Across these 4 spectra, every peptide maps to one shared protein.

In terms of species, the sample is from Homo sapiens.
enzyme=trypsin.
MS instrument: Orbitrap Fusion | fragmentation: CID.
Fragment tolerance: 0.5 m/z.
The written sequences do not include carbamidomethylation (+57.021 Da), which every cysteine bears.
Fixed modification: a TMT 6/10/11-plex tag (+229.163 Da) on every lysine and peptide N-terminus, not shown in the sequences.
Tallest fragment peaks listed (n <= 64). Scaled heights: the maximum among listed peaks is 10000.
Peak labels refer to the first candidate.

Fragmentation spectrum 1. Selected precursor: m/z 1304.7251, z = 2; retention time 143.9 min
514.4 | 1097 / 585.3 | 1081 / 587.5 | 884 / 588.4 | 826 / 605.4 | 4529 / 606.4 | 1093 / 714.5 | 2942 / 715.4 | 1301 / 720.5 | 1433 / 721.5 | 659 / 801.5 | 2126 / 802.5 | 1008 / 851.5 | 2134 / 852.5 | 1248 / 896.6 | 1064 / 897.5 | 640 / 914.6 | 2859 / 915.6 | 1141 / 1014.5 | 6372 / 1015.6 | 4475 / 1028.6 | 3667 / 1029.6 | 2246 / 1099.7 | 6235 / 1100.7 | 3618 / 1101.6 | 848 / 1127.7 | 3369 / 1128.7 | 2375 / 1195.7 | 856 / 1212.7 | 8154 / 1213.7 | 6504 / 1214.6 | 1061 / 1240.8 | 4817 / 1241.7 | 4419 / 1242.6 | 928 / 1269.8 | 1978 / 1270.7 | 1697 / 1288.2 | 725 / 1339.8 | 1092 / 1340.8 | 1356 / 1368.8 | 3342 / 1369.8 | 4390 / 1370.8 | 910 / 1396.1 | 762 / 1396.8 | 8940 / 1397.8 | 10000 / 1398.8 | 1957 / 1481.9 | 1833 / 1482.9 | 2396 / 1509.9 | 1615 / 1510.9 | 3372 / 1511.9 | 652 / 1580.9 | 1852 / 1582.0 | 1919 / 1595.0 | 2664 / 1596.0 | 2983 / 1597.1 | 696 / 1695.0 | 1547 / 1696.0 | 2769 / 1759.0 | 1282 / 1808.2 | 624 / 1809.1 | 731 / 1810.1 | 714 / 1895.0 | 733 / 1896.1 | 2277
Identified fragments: 605.4 = y3 +QTK | 720.5 = y4 +D | 851.5 = y5 +M | 1014.5 = y6 +Y | 1127.7 = y7 +I | 1240.8 = y8 +L | 1339.8 = y9 +V | 1396.8 = y10 +G | 1509.9 = y11 +I | 1580.9 = y12 +A | 1695.0 = y13 +N | 1808.2 = y14 +L | 1895.0 = y15 +S | 514.4 = b3 +VAN | 585.3 = b4 +A | 714.5 = b5 +E | 801.5 = b6 +S | 914.6 = b7 +L | 1028.6 = b8 +N | 1099.7 = b9 +A | 1212.7 = b10 +I | 1269.8 = b11 +G | 1368.8 = b12 +V | 1481.9 = b13 +L | 1595.0 = b14 +I | 896.6 = b7-H2O | 1195.7 = b10-NH3 | 1340.8 = a12 | 606.4 = y3 M+1 | 715.4 = b5 M+1 | 721.5 = y4 M+1 | 802.5 = b6 M+1 | 852.5 = y5 M+1 | 915.6 = b7 M+1 | 1015.6 = y6 M+1 | 1029.6 = b8 M+1 | 1100.7 = b9 M+1 | 1128.7 = y7 M+1 | 1213.7 = b10 M+1 | 1241.7 = y8 M+1 | 1270.7 = b11 M+1 | 1582.0 = y12 M+1 | 1596.0 = b14 M+1 | 1809.1 = y14 M+1
Call: VANAESLNAIGVLIYMDQTK
Confidence: 99%
Lower-ranked matches: n/a

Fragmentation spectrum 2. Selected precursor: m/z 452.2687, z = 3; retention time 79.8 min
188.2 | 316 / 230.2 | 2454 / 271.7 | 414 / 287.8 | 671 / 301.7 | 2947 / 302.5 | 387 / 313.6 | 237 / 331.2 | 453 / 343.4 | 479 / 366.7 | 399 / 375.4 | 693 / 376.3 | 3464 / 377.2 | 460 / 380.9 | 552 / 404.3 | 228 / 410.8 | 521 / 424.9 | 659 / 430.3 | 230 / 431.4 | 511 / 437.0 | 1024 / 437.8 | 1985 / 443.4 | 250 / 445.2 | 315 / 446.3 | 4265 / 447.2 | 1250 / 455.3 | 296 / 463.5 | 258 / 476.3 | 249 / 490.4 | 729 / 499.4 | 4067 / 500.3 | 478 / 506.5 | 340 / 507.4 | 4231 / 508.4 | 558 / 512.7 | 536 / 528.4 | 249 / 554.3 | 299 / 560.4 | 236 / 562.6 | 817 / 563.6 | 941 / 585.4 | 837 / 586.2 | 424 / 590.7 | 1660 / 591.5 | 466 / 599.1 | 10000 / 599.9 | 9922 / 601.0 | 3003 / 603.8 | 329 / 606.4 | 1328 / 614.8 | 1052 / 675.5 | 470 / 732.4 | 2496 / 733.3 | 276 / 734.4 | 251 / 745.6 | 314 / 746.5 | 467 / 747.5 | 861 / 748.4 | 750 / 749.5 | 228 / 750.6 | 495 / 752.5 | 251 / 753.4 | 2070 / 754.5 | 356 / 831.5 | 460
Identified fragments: 376.3 = y1 +K | 507.4 = y2 +M | 606.4 = y3 +V | 753.4 = y4 +F | 455.3 = y5++ +R | 331.2 = b1 +T | 301.7 = b3++ +DR | 424.9 = b5++ +FV | 585.4 = b3-NH3 | 732.4 = b4-NH3 | 508.4 = y2 M+1 | 586.2 = b3-NH3 M+1 | 733.3 = b4-NH3 M+1 | 754.5 = y4 M+1
Call: TDRFVMK
Confidence: 99%
Lower-ranked matches: n/a

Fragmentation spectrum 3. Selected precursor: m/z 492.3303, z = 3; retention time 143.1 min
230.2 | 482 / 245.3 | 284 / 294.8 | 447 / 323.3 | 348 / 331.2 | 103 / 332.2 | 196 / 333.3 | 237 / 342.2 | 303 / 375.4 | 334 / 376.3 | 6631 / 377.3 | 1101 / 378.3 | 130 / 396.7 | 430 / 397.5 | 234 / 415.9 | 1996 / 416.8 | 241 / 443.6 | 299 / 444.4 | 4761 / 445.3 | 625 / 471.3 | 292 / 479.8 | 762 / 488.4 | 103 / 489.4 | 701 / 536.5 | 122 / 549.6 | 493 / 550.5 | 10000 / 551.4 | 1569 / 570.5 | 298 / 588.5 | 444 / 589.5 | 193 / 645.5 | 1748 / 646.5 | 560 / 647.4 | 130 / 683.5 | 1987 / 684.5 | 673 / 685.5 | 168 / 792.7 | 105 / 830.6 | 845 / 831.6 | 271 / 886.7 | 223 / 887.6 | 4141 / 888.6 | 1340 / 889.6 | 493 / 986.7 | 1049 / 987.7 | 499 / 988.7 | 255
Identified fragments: 376.3 = y1 +K | 489.4 = y2 +I | 245.3 = y2++ | 588.5 = y3 +V | 294.8 = y3++ | 645.5 = y4 +G | 323.3 = y4++ | 792.7 = y5 +F | 396.7 = y5++ | 683.5 = b4 | 830.6 = b5 +F | 415.9 = b5++ | 887.6 = b6 +G | 444.4 = b6++ | 986.7 = b7 +V | 550.5 = b8++ +I | 333.3 = b4-H2O++ | 377.3 = y1 M+1 | 589.5 = y3 M+1 | 646.5 = y4 M+1 | 684.5 = b4 M+1 | 831.6 = b5 M+1 | 888.6 = b6 M+1 | 987.7 = b7 M+1
Call: ILNIFGVIK
Confidence: 99%
Lower-ranked matches: n/a

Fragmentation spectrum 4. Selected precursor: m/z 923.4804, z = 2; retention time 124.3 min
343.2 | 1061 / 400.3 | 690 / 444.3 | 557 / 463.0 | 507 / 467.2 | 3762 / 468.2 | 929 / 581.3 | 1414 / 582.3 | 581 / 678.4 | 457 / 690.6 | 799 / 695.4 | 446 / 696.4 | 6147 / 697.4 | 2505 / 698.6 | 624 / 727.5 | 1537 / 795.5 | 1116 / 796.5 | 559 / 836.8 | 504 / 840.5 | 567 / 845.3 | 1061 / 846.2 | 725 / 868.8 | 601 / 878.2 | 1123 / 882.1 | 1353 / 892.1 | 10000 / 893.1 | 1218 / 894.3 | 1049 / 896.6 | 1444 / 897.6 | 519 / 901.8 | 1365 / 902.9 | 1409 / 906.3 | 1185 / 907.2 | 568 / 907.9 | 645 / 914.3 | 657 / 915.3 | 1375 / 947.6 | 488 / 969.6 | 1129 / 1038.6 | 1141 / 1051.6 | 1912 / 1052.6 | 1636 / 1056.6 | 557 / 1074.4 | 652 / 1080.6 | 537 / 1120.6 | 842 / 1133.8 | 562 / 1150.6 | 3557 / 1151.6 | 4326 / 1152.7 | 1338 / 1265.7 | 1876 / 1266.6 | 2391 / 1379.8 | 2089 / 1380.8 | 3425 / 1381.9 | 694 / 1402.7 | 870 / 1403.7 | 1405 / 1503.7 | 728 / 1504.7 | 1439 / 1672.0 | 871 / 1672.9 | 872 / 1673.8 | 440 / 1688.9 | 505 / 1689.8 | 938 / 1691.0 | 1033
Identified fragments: 467.2 = y3 +YER | 582.3 = y4 +D | 695.4 = y5 +L | 1051.6 = y8 +ELN | 1150.6 = y9 +V | 1265.7 = y10 +D | 1402.7 = y11 +H | 1503.7 = y12 +T | 343.2 = b1 +L | 444.3 = b2 +T | 581.3 = b3 +H | 696.4 = b4 +D | 795.5 = b5 +V | 1151.6 = b8 +ELN | 1379.8 = b10 +LD | 915.3 = prec-NH3++ | 468.2 = y3 M+1 | 697.4 = b4 M+1 | 796.5 = b5 M+1 | 1152.7 = b8 M+1
Call: LTHDVELNLDYER
Confidence: 99%
Lower-ranked matches: n/a

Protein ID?
Transferrin receptor protein 1 (TFRC, P02786).

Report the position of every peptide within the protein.
VANAESLNAIGVLIYMDQTK (268-287), ILNIFGVIK (386-394), LTHDVELNLDYER (601-613), TDRFVMK (666-672).

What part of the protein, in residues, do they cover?
That is 49 of 760 residues, so 6%.